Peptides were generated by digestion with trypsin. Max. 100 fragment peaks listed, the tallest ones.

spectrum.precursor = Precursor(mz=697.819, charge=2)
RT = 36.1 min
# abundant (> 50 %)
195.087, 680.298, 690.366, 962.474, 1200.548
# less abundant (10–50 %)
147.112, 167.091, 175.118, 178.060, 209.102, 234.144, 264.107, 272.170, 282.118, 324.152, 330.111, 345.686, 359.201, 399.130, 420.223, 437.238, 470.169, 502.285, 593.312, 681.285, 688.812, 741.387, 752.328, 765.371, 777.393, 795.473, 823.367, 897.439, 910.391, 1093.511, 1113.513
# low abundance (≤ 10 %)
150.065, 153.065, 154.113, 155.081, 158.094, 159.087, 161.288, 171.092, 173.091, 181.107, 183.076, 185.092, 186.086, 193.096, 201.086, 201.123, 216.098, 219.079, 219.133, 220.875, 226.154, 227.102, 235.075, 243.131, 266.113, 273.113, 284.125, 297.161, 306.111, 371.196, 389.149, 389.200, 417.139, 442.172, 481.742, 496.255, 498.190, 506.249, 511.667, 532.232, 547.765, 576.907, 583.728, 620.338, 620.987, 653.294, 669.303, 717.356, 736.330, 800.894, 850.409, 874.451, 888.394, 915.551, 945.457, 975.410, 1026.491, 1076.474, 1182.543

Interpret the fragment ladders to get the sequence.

The precursor has m/z 697.819 and charge 2+, which gives a neutral mass of 1393.623 Da.

y ladder from the C-terminus, baseline water + proton = 19.018:
y1 147.112: +128.094 = K
y2 234.144: +87.032 = S
y3 420.223: +186.079 = W
y5 620.338: +200.115 = a gap, perhaps L/I + S, or T + V
y(n) 897.439: +277.101 = a gap, perhaps N + Y
y(n) 1026.491: +129.052 = E
y(n) 1113.513: +87.022 = S
y(n) 1200.548: +87.035 = S
Going from the last y ion to the whole peptide (MH+): 194.08 = a gap, perhaps G + H

In the b series, reading runs from the N-terminus and begins at a proton (1.007):
b2 195.087: +194.080 = a gap, perhaps G + H
b3 282.118: +87.031 = S
b5 498.190: +216.072 = a gap, perhaps D + T, or E + S
b(n) 888.394: +390.204 = an open gap
b(n) 975.410: +87.016 = S
Going from the last b ion to the whole peptide (MH+ minus water): 401.21 = an open gap

From b 888.394, y 620.338 and the neutral mass: 113.09 = L/I

That gives <194.080>SSE<277.101>LSWSK; these steps do not settle the rest. Each L may be isoleucine.

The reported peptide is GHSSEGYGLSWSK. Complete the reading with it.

194.080: GH, 194.080 by calculation
277.101: GYG, 277.106 by calculation
Total: 1393.626 Da calculated, 1393.623 Da from the precursor.

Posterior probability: 99%
Annotation:
1200.548 → y11
195.087 → b2
1113.513 → y10
688.812 → precursor-H2O++
897.439 → y8
167.091 → a2
282.118 → b3
234.144 → y2
420.223 → y3
264.107 → b3-H2O
147.112 → y1
669.303 → y12++
1182.543 → y11-H2O
1026.491 → y9
888.394 → b9
975.410 → b10
498.190 → b5
620.338 → y5